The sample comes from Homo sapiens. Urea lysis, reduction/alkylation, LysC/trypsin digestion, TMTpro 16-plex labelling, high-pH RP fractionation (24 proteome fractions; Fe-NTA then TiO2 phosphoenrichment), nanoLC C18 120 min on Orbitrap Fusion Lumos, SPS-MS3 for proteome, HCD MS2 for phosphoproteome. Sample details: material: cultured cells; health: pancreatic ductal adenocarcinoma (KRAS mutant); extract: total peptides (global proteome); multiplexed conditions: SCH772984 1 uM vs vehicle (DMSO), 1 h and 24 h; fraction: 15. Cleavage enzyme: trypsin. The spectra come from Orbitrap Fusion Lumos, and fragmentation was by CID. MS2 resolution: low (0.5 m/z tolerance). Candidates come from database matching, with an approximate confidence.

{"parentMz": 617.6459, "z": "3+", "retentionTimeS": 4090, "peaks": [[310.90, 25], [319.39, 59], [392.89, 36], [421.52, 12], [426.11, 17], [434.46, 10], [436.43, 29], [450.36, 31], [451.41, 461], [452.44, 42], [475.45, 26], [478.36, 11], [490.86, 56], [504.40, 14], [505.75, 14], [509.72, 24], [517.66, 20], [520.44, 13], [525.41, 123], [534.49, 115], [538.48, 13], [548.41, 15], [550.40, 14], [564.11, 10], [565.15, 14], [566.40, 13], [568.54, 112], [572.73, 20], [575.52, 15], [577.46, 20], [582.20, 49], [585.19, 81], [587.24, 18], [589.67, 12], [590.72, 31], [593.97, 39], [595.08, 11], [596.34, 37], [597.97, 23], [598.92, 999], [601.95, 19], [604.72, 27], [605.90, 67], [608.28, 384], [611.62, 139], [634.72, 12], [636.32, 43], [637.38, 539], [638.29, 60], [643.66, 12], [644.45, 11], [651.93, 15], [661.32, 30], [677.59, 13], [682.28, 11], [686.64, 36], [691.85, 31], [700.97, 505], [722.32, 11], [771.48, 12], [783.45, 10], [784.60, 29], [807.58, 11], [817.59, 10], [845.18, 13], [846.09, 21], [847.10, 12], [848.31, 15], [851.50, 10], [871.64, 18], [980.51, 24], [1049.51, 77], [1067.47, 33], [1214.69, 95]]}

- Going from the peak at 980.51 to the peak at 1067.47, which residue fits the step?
  Observed 86.96, residue mass 87.03, matched to serine (S).

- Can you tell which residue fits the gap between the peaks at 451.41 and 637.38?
  Spacing 185.97 -> tryptophan (W), residue mass 186.08.

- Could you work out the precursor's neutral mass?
  1849.916 Da, i.e. (m/z − 1.00728) × 3.

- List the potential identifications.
  [+304.2071]-EC[+57.0215]QEESFWK[+304.2071]
Assignment confidence: confident, 99%

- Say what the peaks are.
  598.92 b7-H2O^2+, 637.38 y2, 700.97 b8^2+, 451.41 y1, 611.62 prec-H2O^3+, 525.41 b6-H2O^2+, 534.49 b6^2+, 1214.69 b7, 1049.51 b6-H2O, 638.29 y2 M+1, 319.39 y2^2+, 490.86 b5^2+, 452.44 y1 M+1, 392.89 y3^2+, 1067.47 b6, 691.85 b8-H2O^2+, 784.60 y3, 436.43 y4^2+, 980.51 b5